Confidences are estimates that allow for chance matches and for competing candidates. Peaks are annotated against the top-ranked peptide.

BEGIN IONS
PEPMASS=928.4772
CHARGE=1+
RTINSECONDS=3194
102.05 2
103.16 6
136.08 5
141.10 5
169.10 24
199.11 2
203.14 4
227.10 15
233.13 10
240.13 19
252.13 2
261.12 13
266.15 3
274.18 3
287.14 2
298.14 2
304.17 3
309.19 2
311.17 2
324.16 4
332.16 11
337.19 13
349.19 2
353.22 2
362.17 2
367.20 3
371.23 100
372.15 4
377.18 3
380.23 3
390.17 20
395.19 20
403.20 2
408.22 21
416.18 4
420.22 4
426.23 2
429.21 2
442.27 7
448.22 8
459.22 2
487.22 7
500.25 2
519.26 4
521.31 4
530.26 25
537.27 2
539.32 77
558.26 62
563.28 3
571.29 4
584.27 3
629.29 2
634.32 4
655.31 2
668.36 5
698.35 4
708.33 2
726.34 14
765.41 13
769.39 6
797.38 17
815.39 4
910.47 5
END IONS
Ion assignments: E immonium at 102.05; Y immonium at 136.08; internal-PA-CO at 141.10; internal-PA at 169.10; internal-PE-CO at 199.11; y2 at 203.14; internal-PE at 227.10; a2 at 233.13; internal-APA at 240.13; b2 at 261.12; internal-PAP at 266.15; y3 at 274.18; internal-EPA at 298.14; internal-APAA at 311.17; internal-PEP at 324.16; internal-PAPA at 337.19; y4-H2O at 353.22; a3 at 362.17; y4 at 371.23; b3 at 390.17; internal-PEPA at 395.19; internal-PAPAA at 408.22; y5 at 442.27; a4 at 459.22; b4 at 487.22; a5 at 530.26; y6 at 539.32; b5 at 558.26; internal-PEPAPA at 563.28; b6 at 655.31; y7 at 668.36; a7 at 698.35; b7-H2O at 708.33; b7 at 726.34; y8 at 765.41; a8 at 769.39; b8 at 797.38; p-H2O at 910.47
Best candidate: YPEPAPAAL, almost certain
Monoisotopic mass: 927.4702 Da; Matched intensity: 86%; Bond coverage: 8 of 8; Protein match: Interferon regulatory factor 2-binding protein 1 (IRF2BP1, Q8IU81); Protein positions: 354-362; Species: Homo sapiens; Order not fixed by the main ion series: none

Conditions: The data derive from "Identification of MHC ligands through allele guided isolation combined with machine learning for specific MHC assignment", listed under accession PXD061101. The analysed material came from Homo sapiens. The sample: strain: LP-1; material: cell line MHC class I immunopeptides; extract: 20% acetonitrile C18 elution. Digestion enzyme: none used. Peptides were fragmented with HCD and the spectra were recorded on Q Exactive.